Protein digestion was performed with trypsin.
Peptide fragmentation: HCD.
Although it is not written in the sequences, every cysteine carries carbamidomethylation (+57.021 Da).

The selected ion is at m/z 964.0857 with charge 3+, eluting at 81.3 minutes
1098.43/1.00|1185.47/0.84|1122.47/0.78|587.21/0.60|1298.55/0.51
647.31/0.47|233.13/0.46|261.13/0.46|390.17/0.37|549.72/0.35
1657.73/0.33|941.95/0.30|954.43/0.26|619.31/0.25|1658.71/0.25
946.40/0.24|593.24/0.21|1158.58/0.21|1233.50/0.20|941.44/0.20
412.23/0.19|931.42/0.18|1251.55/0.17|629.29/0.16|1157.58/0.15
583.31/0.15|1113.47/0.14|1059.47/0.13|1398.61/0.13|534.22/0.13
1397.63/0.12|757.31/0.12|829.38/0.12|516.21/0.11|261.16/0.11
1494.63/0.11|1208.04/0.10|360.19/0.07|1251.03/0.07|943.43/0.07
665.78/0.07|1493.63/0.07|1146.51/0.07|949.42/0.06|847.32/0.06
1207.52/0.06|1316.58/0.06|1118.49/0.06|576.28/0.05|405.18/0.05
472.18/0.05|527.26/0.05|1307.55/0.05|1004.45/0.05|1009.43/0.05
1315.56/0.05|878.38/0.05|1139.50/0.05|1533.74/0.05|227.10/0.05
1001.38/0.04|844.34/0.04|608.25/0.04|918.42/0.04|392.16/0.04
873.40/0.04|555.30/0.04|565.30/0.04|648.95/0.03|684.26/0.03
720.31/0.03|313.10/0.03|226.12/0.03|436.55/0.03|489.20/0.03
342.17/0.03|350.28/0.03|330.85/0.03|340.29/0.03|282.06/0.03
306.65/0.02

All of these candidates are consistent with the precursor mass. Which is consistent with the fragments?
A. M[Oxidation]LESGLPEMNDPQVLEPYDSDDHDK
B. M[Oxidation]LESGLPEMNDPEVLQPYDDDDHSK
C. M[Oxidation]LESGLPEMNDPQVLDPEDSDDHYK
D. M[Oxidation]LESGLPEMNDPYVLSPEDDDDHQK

Best fit: D
Matched b and y fragment ions: 15 for A, 15 for B, 15 for C and 26 for D.

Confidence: 99%
Ions assigned:
227.10 → int(PE)
233.13 → a2
261.13 → b2
360.19 → int(PYV)
390.17 → b3
412.23 → y3
472.18 → int(PEMN)
516.21 → b5-H2O
527.26 → y4
534.22 → b5
549.72 → y9++
583.31 → b6-CH4SO
587.21 → int(PEMND)
593.24 → y10++
619.31 → a6
629.29 → b6-H2O
647.31 → b6
684.26 → int(PEMNDP)
757.31 → y6
829.38 → y14++
873.40 → b8
878.38 → y15-NH3++
1001.38 → y8
1004.45 → b9
1009.43 → y17++
1098.43 → y9
1113.47 → y19-H2O++
1118.49 → b10
1122.47 → y19++
1185.47 → y10
1207.52 → y21++
1233.50 → b11
1251.03 → y22++
1298.55 → y11
1315.56 → y23++
1397.63 → y12
1493.63 → b13
1494.63 → b13 13C
1657.73 → y14